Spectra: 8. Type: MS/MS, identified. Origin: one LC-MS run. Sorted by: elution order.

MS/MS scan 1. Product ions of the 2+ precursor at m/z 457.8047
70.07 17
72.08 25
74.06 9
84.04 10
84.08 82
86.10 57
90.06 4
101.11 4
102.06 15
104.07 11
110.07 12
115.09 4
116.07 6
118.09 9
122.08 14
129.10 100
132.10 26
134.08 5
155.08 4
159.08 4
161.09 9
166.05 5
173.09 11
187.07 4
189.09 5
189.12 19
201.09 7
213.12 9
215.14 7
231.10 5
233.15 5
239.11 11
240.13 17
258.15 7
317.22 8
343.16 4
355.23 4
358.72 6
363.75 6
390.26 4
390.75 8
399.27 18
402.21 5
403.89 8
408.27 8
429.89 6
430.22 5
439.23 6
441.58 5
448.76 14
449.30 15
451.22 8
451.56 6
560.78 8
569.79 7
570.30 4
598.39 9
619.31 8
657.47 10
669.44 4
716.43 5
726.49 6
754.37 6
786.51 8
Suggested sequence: KEKVIKAV (near certain, 99%)
Order taken from the database: K3-I5
Matched peaks: y1 (118.09), y2 (189.12), y3 (317.22), y6 (657.47), y7 (786.51), b2 (258.15), b5 (598.39), b6 (726.49), b6++ (363.75), b7++ (399.27), b2-H2O (240.13), b6-NH3++ (355.23), b7-H2O++ (390.26), b7-NH3++ (390.75), a1 (101.11), imm V (72.08), imm E-H2O (84.04), imm K-NH3 (84.08), imm L/I (86.10), imm E (102.06)

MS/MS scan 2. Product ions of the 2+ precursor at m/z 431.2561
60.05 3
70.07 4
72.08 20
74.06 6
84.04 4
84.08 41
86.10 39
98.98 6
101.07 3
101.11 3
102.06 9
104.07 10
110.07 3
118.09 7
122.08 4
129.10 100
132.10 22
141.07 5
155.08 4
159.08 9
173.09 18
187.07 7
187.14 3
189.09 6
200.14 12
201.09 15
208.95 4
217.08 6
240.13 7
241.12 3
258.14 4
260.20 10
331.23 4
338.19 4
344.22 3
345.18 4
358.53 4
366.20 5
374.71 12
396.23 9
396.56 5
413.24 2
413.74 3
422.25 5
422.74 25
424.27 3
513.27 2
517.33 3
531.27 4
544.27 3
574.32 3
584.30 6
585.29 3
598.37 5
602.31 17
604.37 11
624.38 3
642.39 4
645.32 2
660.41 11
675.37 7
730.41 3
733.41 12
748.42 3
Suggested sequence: KESSVAKL (near certain, 98%)
Order taken from the database: S4-V5
Matched peaks: y1 (132.10), y2 (260.20), y3 (331.23), y5 (517.33), y6 (604.37), y7 (733.41), b2 (258.14), b3 (345.18), b5 (531.27), b6 (602.31), b7 (730.41), b2-H2O (240.13), b2-NH3 (241.12), b5-H2O (513.27), b6-H2O (584.30), b6-NH3 (585.29), a1 (101.11), a6 (574.32), precursor-H2O++ (422.25), precursor-NH3++ (422.74), imm S (60.05), imm V (72.08), imm E-H2O (84.04), imm K-NH3 (84.08), imm L/I (86.10), imm E (102.06)

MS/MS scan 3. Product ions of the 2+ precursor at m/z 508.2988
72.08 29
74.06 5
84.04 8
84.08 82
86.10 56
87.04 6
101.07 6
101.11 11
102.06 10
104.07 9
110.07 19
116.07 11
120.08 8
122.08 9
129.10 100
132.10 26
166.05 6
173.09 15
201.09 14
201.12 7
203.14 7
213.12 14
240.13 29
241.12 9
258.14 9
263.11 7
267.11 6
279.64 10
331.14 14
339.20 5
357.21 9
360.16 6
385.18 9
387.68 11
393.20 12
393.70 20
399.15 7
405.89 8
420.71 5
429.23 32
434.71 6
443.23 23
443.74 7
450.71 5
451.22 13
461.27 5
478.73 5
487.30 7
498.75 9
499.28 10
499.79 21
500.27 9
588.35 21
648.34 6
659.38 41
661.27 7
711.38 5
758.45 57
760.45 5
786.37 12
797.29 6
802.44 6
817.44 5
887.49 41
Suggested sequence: KEVATAIRGA (near certain, 98%)
Order taken from the database: A6-A10
Matched peaks: y5 (487.30), y6 (588.35), y7 (659.38), y8 (758.45), y9 (887.49), b2 (258.14), b3 (357.21), b2-H2O (240.13), b2-NH3 (241.12), b3-H2O (339.20), a1 (101.11), precursor-NH3++ (499.79), imm V (72.08), imm T (74.06), imm E-H2O (84.04), imm K-NH3 (84.08), imm L/I (86.10), imm E (102.06)

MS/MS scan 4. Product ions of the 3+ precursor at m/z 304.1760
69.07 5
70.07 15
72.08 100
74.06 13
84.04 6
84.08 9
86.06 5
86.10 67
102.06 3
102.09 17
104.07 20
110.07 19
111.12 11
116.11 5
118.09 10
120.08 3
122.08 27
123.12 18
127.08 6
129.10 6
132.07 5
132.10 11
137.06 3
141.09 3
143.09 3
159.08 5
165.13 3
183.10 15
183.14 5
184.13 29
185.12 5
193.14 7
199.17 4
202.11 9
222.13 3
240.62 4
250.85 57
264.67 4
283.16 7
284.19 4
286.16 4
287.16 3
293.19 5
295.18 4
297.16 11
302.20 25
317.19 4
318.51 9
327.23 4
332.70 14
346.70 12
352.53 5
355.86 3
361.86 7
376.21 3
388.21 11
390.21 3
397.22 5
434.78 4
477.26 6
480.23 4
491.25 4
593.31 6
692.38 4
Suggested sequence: GEHRLVTV (very likely, 85%)
Order taken from the database: G1-R4
Matched peaks: y1 (118.09), b4 (480.23), b4++ (240.62), b5 (593.31), b5++ (297.16), b6 (692.38), b6++ (346.70), b7++ (397.22), b7-H2O++ (388.21), a2 (159.08), imm V (72.08), imm T (74.06), imm E-H2O (84.04), imm L/I (86.10), imm E (102.06), imm H (110.07)

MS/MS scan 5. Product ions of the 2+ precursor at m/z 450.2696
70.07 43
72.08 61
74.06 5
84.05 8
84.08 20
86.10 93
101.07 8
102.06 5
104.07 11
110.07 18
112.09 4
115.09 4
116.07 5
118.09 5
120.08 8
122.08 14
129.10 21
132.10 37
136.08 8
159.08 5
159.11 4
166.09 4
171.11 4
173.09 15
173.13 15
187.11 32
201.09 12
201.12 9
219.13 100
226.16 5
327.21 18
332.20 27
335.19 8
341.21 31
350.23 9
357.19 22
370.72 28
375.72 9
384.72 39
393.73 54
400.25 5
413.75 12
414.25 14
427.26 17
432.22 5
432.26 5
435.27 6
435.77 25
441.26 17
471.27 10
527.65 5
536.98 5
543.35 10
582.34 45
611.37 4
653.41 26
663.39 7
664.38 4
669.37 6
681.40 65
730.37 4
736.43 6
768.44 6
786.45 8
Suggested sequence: AERPKVSL (near certain, 99%)
Order taken from the database: A1-E2, P4-K5
Matched peaks: y1 (132.10), y2 (219.13), y5 (543.35), y6++ (350.23), b2 (201.09), b3 (357.19), b5 (582.34), b6 (681.40), b6++ (341.21), b7 (768.44), b7++ (384.72), y2-H2O (201.12), b6-H2O (663.39), b6-NH3 (664.38), b6-H2O++ (332.20), b7-H2O++ (375.72), a2 (173.09), a6 (653.41), precursor-H2O++ (441.26), internal VS-CO (159.11), internal VS (187.11), internal PK (226.16), imm P (70.07), imm V (72.08), imm E-H2O (84.05), imm K-NH3 (84.08), imm L/I (86.10), imm E (102.06), imm R-NH3 (112.09)

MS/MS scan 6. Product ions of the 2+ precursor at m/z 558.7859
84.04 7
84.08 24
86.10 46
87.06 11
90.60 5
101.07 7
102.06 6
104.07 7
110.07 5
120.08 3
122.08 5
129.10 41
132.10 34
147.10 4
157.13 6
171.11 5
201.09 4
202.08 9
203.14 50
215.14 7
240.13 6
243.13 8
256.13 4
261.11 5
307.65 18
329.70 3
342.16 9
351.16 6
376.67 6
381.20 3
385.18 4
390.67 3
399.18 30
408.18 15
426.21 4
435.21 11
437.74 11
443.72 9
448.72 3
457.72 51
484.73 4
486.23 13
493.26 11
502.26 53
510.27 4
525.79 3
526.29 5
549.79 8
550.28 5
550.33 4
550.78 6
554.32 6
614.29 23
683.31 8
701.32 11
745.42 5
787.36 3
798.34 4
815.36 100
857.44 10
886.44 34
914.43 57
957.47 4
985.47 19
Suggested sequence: REAEQSNVAL (near certain, 99%)
Order taken from the database: R1-E4
Matched peaks: y1 (132.10), y2 (203.14), b4 (486.23), b5 (614.29), b5++ (307.65), b6 (701.32), b6++ (351.16), b7 (815.36), b7++ (408.18), b8 (914.43), b8++ (457.72), b9 (985.47), b6-H2O (683.31), b6-H2O++ (342.16), b7-NH3 (798.34), b7-H2O++ (399.18), b8-H2O++ (448.72), b9-NH3++ (484.73), a8 (886.44), a9 (957.47), internal VA (171.11), internal EA (201.09), internal SN (202.08), imm E-H2O (84.04), imm L/I (86.10), imm N (87.06), imm Q (101.07), imm E (102.06)

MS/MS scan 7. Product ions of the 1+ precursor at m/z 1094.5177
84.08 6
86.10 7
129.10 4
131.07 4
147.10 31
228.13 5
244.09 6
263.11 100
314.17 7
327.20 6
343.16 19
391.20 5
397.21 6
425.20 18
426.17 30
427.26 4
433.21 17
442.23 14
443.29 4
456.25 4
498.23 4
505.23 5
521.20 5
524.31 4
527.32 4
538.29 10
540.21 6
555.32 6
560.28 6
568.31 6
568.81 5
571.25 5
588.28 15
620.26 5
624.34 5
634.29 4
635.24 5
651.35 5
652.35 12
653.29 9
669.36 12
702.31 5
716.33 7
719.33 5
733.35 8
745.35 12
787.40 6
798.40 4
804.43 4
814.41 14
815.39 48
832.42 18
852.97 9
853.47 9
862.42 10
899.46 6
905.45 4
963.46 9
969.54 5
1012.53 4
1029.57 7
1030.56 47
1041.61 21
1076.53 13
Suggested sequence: QDVVLNYPM(ox) (near certain, 99%)
Order taken from the database: Q1-D2, P8-M9
Matched peaks: y2 (263.11), y3 (426.17), y4 (540.21), y5 (653.29), b2 (244.09), b3 (343.16), b4 (442.23), b5 (555.32), b6 (669.36), b7 (832.42), b4-NH3 (425.20), b5-NH3 (538.29), b6-H2O (651.35), b7-H2O (814.41), b7-NH3 (815.39), a5 (527.32), a7 (804.43), internal LN (228.13), internal DVV (314.17), internal VLN (327.20), internal LNY (391.20), internal DVVL (427.26), imm L/I (86.10)

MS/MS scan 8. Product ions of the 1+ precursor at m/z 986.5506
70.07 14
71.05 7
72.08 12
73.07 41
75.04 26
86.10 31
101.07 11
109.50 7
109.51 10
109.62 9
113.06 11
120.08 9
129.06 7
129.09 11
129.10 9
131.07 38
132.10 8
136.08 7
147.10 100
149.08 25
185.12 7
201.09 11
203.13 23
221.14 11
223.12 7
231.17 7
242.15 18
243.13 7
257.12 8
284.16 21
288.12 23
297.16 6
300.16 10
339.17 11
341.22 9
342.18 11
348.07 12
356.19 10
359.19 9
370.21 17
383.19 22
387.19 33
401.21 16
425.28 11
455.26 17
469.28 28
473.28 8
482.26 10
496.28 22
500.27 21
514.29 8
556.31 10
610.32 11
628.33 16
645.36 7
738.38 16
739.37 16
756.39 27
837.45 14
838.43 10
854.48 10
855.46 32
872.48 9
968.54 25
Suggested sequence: SEAVLQQVL (near certain, 99%)
Order taken from the database: S1-A3
Matched peaks: y1 (132.10), y2 (231.17), b3 (288.12), b4 (387.19), b5 (500.27), b6 (628.33), b7 (756.39), b8 (855.46), y3-H2O (341.22), y4-H2O (469.28), b5-H2O (482.26), b6-H2O (610.32), b7-H2O (738.38), b7-NH3 (739.37), b8-H2O (837.45), b8-NH3 (838.43), a4 (359.19), precursor-H2O (968.54), internal EAV (300.16), internal QQV (356.19), internal LQQ (370.21), imm V (72.08), imm L/I (86.10), imm Q (101.07)

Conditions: Sample species: Homo sapiens. The study asks how the aminopeptidase ERAP2 shapes the peptide repertoire presented by HLA-B*40:02, an MHC class I allele linked to ankylosing spondylitis. HLA-B*40:02-bound peptides from wild-type and CRISPR ERAP2-knockout C1R-B*40:02 transfectant cells were compared by label-free quantitative LC-MS/MS, with three independent preparations per cell line. Recorded for this sample: strain: HMy2.C1R transfected with HLA-B*40:02; material: B lymphoblastoid cells; extract: HLA class I-bound peptides (W6/32 immunoaffinity, acid elution). Digestion enzyme: none used. These are HCD spectra acquired on Q Exactive.